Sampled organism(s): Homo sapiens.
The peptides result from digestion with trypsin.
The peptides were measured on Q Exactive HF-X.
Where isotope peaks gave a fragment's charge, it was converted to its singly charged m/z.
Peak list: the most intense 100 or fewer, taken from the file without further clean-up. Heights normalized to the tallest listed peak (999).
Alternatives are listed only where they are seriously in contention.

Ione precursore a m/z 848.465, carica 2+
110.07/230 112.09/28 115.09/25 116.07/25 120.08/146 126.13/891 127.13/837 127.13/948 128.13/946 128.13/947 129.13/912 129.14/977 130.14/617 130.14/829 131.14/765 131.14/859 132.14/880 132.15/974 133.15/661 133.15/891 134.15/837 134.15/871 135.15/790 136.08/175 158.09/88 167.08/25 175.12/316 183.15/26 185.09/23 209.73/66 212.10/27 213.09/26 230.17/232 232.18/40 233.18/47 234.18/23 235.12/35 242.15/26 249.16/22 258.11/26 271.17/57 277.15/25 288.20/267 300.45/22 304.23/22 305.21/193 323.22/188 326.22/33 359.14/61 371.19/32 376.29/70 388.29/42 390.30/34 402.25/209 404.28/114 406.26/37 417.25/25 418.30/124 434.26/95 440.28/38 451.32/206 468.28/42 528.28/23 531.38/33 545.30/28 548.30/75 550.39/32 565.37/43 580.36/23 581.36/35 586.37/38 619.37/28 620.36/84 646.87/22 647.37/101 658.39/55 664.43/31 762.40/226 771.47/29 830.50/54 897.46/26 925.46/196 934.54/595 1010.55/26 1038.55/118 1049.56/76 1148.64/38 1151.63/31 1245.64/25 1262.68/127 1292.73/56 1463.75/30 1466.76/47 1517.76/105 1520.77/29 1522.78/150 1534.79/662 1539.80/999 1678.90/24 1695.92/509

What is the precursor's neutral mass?
1694.915 Da, where the mass equals 2 times (m/z − 1.00728).

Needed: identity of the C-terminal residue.
The residue is arginine (R).

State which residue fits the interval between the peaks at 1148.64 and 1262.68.
The distance between the peaks is 114.04, which fits the residue mass of asparagine (N), 114.04.

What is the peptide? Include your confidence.
* (+304.21)-ENVDYIIQELR (prob. 0.99)

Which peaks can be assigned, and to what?
112.09 imm(R-NH3), 126.13 reporter ion, 127.13 reporter ion, 127.13 reporter ion, 128.13 reporter ion, 128.13 reporter ion, 129.13 reporter ion, 129.14 reporter ion, 130.14 reporter ion, 130.14 reporter ion, 131.14 reporter ion, 131.14 reporter ion, 132.14 reporter ion, 132.15 reporter ion, 133.15 reporter ion, 133.15 reporter ion, 134.15 reporter ion, 134.15 reporter ion, 135.15 reporter ion, 136.08 imm(Y), 158.09 y1-NH3, 175.12 y1, 271.17 y2-NH3, 288.20 y2, 305.21 intact tag, 371.19 internal IQE, 406.26 a1, 417.25 y3, 434.26 b1, 528.28 y4-NH3, 545.30 y4, 548.30 b2, 619.37 a3, 647.37 b3, 658.39 y5, 762.40 b4, 771.47 y6, 897.46 a5, 925.46 b5, 934.54 y7, 1010.55 a6, 1038.55 b6, 1049.56 y8, 1148.64 y9, 1151.63 b7, 1245.64 y10-NH3, 1262.68 y10, 1695.92 precursor